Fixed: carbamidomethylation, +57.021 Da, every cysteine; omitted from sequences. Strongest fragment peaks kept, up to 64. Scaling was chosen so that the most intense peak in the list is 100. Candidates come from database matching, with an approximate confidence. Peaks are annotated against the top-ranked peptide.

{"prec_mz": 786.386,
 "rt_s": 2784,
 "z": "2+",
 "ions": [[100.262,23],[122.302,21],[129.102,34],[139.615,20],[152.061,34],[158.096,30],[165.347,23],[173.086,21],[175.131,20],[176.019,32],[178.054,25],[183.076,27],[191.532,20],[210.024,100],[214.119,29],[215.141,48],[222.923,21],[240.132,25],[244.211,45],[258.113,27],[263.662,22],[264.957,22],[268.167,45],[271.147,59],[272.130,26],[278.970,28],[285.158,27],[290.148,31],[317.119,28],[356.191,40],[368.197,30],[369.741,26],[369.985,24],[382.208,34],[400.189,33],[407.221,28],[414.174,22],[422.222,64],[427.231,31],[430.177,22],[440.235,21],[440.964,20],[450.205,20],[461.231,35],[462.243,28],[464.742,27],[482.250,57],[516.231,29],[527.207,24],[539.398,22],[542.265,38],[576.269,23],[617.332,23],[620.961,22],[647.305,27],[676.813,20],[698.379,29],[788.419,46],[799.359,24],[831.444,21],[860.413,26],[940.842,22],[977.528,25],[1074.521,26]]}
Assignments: [(129.10, "y1-H2O"), (183.08, "b2-H2O"), (258.11, "b3"), (400.19, "b5"), (461.23, "y5"), (576.27, "y6"), (647.31, "y7"), (860.41, "y10")]
Peptide: EAGAAVAAAAAAADEGGAK
Posterior probability: 90%
Modified residues: none
Bond coverage: 6 of 18
Source protein: RRM domain-containing protein (CHLRE_06g288750v5, A0A2K3DQ96)
Residues: 143-161
Precursor neutral mass: 1570.757 Da
Residues whose order the peaks leave open: E1-G3, V6-A9, E15-K19

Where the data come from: organism=Chlamydomonas reinhardtii. The sample: strain: CC-503 cw92 mt+; material: cells; extract: nuclear proteins; medium: TAP medium; time: 24 h. Proteins were cut into peptides with trypsin. The mass spectrometer was maXis.